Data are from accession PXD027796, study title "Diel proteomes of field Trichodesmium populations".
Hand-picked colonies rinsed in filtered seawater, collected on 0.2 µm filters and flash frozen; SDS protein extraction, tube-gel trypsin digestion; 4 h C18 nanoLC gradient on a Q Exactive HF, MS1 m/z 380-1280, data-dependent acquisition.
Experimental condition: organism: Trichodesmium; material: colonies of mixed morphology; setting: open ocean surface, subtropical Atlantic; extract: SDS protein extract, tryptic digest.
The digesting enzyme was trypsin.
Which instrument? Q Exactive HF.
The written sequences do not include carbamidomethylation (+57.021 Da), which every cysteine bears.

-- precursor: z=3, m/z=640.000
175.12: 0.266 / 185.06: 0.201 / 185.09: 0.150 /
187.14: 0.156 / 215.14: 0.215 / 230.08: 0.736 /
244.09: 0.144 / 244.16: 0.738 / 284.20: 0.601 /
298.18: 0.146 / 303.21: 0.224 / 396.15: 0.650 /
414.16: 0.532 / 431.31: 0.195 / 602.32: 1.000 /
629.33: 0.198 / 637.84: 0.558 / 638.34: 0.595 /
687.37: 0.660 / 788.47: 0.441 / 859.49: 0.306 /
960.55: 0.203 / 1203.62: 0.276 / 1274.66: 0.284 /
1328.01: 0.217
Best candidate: no peptide assigned
Neutral mass: 1916.978 Da